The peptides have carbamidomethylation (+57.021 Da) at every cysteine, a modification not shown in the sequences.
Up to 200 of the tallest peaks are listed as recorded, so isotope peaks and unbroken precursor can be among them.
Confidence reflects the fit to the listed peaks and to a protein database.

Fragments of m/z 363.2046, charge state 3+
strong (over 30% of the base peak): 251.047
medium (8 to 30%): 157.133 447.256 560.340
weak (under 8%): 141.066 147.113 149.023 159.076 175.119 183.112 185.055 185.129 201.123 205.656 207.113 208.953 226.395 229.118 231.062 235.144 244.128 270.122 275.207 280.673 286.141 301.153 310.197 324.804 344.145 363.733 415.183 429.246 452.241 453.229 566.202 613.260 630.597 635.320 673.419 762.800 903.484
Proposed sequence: AIDDILGDKK
Est. probability: 99%
Monoisotopic mass: 1086.5921 Da | Intensity explained: 30%
Fragment assignments: [(147.11, "y1"), (275.21, "y2"), (447.26, "y4"), (560.34, "y5"), (280.67, "y5²⁺"), (673.42, "y6"), (903.48, "y8"), (452.24, "y8²⁺"), (185.13, "b2"), (415.18, "b4"), (429.25, "y4-H2O"), (157.13, "a2"), (286.14, "int(LGD)"), (301.15, "int(GDK)"), (344.15, "int(IDD)")]

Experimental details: Sample origin: Caenorhabditis elegans. Sample conditions: material: whole worm lysate, RNA bait pulldown; time: gravid adult; medium: NGM plates with E. coli HB101. Protein cleavage by trypsin. Spectra were acquired on Q Exactive. Peaks come from MaxQuant's processed lists, in which most multiply charged fragments are given as 1+.